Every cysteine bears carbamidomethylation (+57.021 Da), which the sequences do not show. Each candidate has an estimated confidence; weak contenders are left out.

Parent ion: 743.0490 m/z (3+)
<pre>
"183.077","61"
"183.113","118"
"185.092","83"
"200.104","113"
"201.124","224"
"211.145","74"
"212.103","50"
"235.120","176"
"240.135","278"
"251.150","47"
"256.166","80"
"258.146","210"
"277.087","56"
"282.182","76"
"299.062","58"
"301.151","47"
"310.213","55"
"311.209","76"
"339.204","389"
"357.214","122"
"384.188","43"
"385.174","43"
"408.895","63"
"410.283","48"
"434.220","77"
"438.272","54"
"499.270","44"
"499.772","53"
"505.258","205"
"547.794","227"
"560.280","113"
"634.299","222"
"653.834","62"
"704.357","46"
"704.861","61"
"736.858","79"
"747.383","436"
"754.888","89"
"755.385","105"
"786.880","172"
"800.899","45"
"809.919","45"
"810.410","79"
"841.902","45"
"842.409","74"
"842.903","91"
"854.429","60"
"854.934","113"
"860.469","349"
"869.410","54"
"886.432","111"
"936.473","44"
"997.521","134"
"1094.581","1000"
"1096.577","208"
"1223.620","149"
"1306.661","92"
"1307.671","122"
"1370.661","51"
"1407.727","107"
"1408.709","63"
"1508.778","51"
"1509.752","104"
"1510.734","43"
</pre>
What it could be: {"VGVTVAQTTM[Oxidation]EPHLLEACVR": "99%"}
PTMs: oxidation on M10
Elemental formula: C94H159N27O31S2
Share of listed intensity explained: 75%
Backbone bonds with an ion: 13 of 19
From protein: Glutamine--tRNA ligase (QARS1, P47897)
Observed mass: 2226.125 Da
Order not shown by the fragments: V1-V3, A6-Q7, C18-R20
Labelled peaks: 434.22 y3, 505.26 y4, 634.30 y5, 747.38 y6, 860.47 y7, 997.52 y8, 499.27 y8++, 1094.58 y9, 547.79 y9++, 1223.62 y10, 1370.66 y11, 786.88 y13++, 886.43 y15++, 256.17 b3, 357.21 b4, 1306.66 y11-CH4SO, 754.89 y13-CH4SO++, 841.90 y14-H2O++, 854.43 y15-CH4SO++, 339.20 b4-H2O, 438.27 b5-H2O, 183.11 internal VT-H2O, 200.10 internal AQ, 201.12 internal VT, 235.12 internal PH, 240.14 internal GVT-H2O, 251.15 internal HL, 258.15 internal GVT, 277.09 internal M[Oxidation]E, 301.15 internal AQT, 499.77 y8++ M+1, 755.39 y13-CH4SO++ M+1, 842.41 y14-H2O++ M+1, 842.90 y14-H2O++ M+2, 854.93 y15-CH4SO++ M+1, 1307.67 y11-CH4SO M+1

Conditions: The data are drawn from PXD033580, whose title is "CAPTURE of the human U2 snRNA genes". Biological source: Homo sapiens. Sample details: strain: HEK293 stably expressing dCas9BAP and BirA; material: crosslinked chromatin; treatment: no guide (dCas9 alone); extract: streptavidin pull-down of biotinylated dCas9 (CAPTURE). Proteins were subjected to digestion with trypsin. The instrument in this experiment was Q Exactive; ions were fragmented by HCD.